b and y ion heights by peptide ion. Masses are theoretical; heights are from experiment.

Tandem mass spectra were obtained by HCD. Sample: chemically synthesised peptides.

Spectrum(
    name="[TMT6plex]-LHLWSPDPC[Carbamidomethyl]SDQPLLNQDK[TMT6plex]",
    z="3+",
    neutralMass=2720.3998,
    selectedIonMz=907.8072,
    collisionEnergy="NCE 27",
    ms2={310.184: (10, "y3++"), 343.254: (60, "b1"), 367.206: (20, "y4++"), 376.276: (390, "y1"), 390.242: (30, "b4++"), 423.748: (50, "y5++"), 433.758: (120, "b5++"), 480.313: (150, "b2"), 482.284: (20, "b6++"), 491.303: (330, "y2"), 528.816: (999, "y7++"), 539.798: (280, "b7++"), 588.324: (40, "b8++"), 592.845: (40, "y8++"), 593.397: (230, "b3"), 619.361: (360, "y3"), 668.339: (120, "b9++"), 693.875: (10, "y10++"), 711.856: (60, "b10++"), 733.404: (909, "y4"), 769.369: (460, "b11++"), 779.477: (290, "b4"), 822.417: (330, "y12++"), 833.398: (909, "b12++"), 846.488: (470, "y5"), 866.509: (390, "b5"), 881.925: (150, "b13++"), 928.456: (90, "y14++"), 938.467: (290, "b14++"), 959.572: (120, "y6"), 971.973: (50, "y15++"), 995.009: (80, "b15++"), 1052.030: (40, "b16++"), 1056.625: (689, "y7"), 1078.588: (490, "b7"), 1116.059: (20, "b17++"), 1173.573: (10, "b18++"), 1184.684: (50, "y8"), 1299.711: (30, "y9"), 1335.672: (20, "b9"), 1386.743: (30, "y10"), 1537.731: (50, "b11"), 1643.826: (10, "y12"), 1665.789: (60, "b12")}
)

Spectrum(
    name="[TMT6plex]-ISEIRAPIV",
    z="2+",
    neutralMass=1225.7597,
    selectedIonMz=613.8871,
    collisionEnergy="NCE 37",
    ms2={118.086: (30, "y1"), 231.170: (170, "y2"), 328.223: (340, "y3"), 343.254: (490, "b1"), 399.260: (110, "y4"), 414.761: (999, "b5++"), 430.286: (190, "b2"), 450.279: (270, "b6++"), 498.806: (110, "b7++"), 555.361: (490, "y5"), 559.329: (909, "b3"), 668.445: (869, "y6"), 672.413: (250, "b4"), 797.488: (80, "y7"), 828.514: (50, "b5"), 884.520: (669, "y8")}
)

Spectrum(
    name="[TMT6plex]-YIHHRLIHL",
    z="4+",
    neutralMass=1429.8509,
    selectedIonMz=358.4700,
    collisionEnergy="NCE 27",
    ms2={132.102: (300, "y1"), 263.501: (30, "y6+++"), 269.161: (150, "y2"), 309.187: (110, "y7+++"), 312.850: (100, "b5+++"), 322.192: (90, "b3++"), 326.219: (30, "y5++"), 350.545: (100, "b6+++"), 382.245: (30, "y3"), 388.240: (140, "b7+++"), 390.721: (20, "b4++"), 393.234: (849, "b1"), 394.748: (629, "y6++"), 433.926: (210, "b8+++"), 463.278: (300, "y7++"), 468.772: (380, "b5++"), 495.329: (20, "y4"), 506.318: (689, "b2"), 519.820: (20, "y8++"), 525.314: (629, "b6++"), 581.856: (999, "b7++"), 643.377: (120, "b3"), 651.430: (40, "y5"), 780.435: (10, "b4"), 788.489: (70, "y6")}
)

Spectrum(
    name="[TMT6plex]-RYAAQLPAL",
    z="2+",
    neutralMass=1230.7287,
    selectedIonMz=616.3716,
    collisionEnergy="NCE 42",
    ms2={132.102: (40, "y1"), 203.139: (130, "y2"), 300.192: (370, "y3"), 346.208: (110, "b4++"), 386.271: (110, "b1"), 410.237: (999, "b5++"), 413.276: (20, "y4"), 466.779: (150, "b6++"), 515.306: (80, "b7++"), 549.335: (20, "b2"), 550.824: (20, "b8++"), 620.372: (40, "b3"), 691.409: (200, "b4"), 819.467: (440, "b5"), 932.552: (80, "b6")}
)

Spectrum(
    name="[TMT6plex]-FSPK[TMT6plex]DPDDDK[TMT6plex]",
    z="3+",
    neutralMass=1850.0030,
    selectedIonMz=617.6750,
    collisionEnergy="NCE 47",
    ms2={376.276: (999, "y1"), 377.239: (569, "b1"), 459.794: (50, "b4++"), 464.271: (500, "b2"), 491.303: (420, "y2"), 517.308: (500, "b5++"), 561.323: (20, "b3"), 606.330: (300, "y3"), 623.348: (50, "b7++"), 680.861: (30, "b8++"), 694.377: (40, "y8++"), 721.357: (90, "y4"), 737.893: (20, "y9++"), 738.375: (30, "b9++"), 818.409: (609, "y5"), 933.436: (50, "y6"), 1033.608: (30, "b5")}
)

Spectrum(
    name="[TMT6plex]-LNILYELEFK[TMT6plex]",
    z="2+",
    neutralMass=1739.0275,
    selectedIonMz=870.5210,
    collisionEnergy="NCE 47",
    ms2={343.254: (460, "b1"), 376.276: (180, "y1"), 457.297: (999, "b2"), 523.344: (190, "y2"), 570.381: (360, "b3"), 652.387: (60, "y3"), 683.465: (230, "b4"), 765.471: (60, "y4"), 846.529: (80, "b5"), 894.513: (20, "y5"), 975.571: (80, "b6"), 1057.577: (20, "y6"), 1088.655: (10, "b7")}
)

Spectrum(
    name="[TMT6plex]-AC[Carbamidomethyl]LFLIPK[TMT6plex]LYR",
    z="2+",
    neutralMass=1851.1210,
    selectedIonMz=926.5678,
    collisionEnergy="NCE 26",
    ms2={175.119: (190, "y1"), 301.207: (240, "b1"), 461.238: (240, "b2"), 574.322: (300, "b3"), 721.390: (310, "b4"), 834.474: (300, "b5"), 905.577: (999, "y5"), 947.559: (709, "b6"), 1018.661: (300, "y6"), 1131.745: (300, "y7"), 1278.814: (310, "y8"), 1551.928: (210, "y10")}
)

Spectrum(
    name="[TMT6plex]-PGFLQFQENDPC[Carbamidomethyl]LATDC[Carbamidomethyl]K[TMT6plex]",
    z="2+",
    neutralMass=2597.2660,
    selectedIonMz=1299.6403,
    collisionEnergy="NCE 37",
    ms2={376.276: (240, "y1"), 384.244: (210, "b2"), 531.313: (450, "b3"), 536.306: (999, "y2"), 644.397: (450, "b4"), 651.333: (230, "y3"), 752.381: (260, "y4"), 772.456: (450, "b5"), 823.418: (210, "y5"), 919.524: (190, "b6"), 1047.583: (70, "b7"), 1176.625: (120, "b8"), 1193.586: (629, "y8"), 1405.695: (210, "b10"), 1422.656: (80, "y10")}
)

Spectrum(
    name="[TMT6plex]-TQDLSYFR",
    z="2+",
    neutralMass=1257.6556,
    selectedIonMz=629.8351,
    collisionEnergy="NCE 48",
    ms2={175.119: (739, "y1"), 322.187: (130, "y2"), 331.218: (220, "b1"), 459.276: (170, "b2"), 485.251: (60, "y3"), 572.283: (70, "y4"), 574.303: (999, "b3"), 685.367: (240, "y5"), 687.387: (170, "b4"), 774.419: (120, "b5"), 800.394: (20, "y6"), 928.452: (10, "y7")}
)

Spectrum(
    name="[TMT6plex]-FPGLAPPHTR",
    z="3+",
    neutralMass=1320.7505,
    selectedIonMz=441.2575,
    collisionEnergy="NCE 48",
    ms2={175.119: (250, "y1"), 255.643: (90, "y4++"), 276.167: (150, "y2"), 304.169: (20, "y5++"), 377.239: (999, "b1"), 413.226: (190, "y3"), 474.291: (130, "b2"), 510.278: (440, "y4"), 531.313: (839, "b3"), 607.331: (130, "y5"), 644.397: (130, "b4"), 678.368: (20, "y6"), 715.434: (20, "b5")}
)

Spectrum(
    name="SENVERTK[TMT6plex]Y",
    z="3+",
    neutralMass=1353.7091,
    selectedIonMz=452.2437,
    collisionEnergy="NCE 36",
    ms2={182.081: (50, "y1"), 217.082: (180, "b2"), 398.748: (130, "y4++"), 463.269: (280, "y5++"), 512.803: (260, "y6++"), 539.339: (110, "y2"), 569.825: (999, "y7++"), 634.346: (110, "y8++"), 640.387: (170, "y3")}
)